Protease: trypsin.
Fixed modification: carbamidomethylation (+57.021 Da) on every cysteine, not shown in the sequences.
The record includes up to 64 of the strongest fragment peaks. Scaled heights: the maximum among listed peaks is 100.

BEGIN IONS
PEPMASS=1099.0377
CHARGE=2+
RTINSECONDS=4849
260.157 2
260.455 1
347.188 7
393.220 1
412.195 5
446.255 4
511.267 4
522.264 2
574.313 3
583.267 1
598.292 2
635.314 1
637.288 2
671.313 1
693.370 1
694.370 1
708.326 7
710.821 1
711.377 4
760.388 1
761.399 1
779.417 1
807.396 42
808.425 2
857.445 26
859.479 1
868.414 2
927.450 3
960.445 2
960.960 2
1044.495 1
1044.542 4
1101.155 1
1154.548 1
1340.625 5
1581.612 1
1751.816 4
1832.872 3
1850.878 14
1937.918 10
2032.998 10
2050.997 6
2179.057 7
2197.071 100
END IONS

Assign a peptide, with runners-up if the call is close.
VVHGEDAVPYSWPWQVSLQ
Conf.: 99%

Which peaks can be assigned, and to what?
260.157 → y2+
347.188 → y3+
393.220 → b4+
412.195 → int(PWQ)
446.255 → y4+
511.267 → int(PWQV)
522.264 → b5+
574.313 → y5+
598.292 → int(PWQVS)
637.288 → b6+
708.326 → b7+
711.377 → int(PWQVSL)
760.388 → y6+
807.396 → b8+
857.445 → y7+
960.445 → b17-H2O++
960.960 → b17-NH3++
1154.548 → b11+
1340.625 → b12+
1751.816 → b15+
1832.872 → b16-H2O+
1850.878 → b16+
1937.918 → b17+
2032.998 → b18-H2O+
2050.997 → b18+

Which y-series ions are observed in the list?
y2, y3, y4, y5, y6 and y7.

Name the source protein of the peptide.
Chymotrypsin-like elastase family member 3A (CELA3A, P09093, Homo sapiens), residues 29 to 47.